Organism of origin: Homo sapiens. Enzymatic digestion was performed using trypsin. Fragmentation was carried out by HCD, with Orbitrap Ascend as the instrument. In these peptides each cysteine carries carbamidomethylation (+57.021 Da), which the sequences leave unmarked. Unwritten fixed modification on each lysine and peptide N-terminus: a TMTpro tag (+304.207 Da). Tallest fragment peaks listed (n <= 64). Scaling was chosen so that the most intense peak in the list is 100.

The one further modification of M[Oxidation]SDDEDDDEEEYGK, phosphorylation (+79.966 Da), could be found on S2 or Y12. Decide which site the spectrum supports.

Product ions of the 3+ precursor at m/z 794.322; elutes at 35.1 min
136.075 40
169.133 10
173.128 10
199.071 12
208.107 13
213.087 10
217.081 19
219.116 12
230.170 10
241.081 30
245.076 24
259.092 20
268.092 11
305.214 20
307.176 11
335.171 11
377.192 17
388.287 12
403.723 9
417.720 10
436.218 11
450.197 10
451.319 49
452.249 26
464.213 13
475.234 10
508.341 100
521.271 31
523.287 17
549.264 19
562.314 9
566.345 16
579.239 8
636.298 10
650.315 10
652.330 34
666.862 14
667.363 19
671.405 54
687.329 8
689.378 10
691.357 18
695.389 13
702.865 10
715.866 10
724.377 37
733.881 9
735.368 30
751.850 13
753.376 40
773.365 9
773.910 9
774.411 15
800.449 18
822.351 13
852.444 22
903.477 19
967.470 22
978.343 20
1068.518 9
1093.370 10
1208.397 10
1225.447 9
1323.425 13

Take y3 at 671.405, y4 at 800.449 and b5 at 978.343: this evidence fits S2 and not Y12. Site: S2. Peptide: M[Oxidation]S[Phospho]DDEDDDEEEYGK.

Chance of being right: 0.99
Assigned peaks:
136.075,imm(Y)
305.214,cleaved tag
451.319,y1
452.249,b1
508.341,y2
521.271,b2-H3PO4
636.298,b3-H3PO4
671.405,y3
800.449,y4
978.343,b5
1093.370,b6
1208.397,b7
1225.447,b8-H3PO4
1323.425,b8